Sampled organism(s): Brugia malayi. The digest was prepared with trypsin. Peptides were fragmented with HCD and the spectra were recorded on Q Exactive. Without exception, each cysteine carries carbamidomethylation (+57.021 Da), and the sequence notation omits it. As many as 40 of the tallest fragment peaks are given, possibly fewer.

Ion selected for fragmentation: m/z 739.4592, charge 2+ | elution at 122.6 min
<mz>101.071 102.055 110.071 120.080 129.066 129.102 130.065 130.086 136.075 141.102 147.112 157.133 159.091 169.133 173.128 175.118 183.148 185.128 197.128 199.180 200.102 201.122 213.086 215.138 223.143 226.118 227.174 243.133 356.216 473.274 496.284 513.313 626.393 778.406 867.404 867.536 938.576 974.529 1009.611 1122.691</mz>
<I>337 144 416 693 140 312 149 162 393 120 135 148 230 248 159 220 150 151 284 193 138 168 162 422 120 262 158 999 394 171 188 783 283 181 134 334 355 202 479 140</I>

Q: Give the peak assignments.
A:
  175.118 y1
  513.313 y4
  626.393 y5
  867.536 y7
  938.576 y8
  1009.611 y9
  1122.691 y10
  243.133 b2
  356.216 b3
  496.284 y4-NH3
  215.138 a2
  157.133 internal IA-CO
  185.128 internal IA
  199.180 internal LI-CO
  200.102 internal AQ
  226.118 internal PQ
  227.174 internal LI
  101.071 immonium Q
  102.055 immonium E

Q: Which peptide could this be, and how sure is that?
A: LELIAAQIIPQIR [99%]

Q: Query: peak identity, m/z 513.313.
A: It is y4 at m/z 513.313: the last 4 residues (PQIR), charge 1+.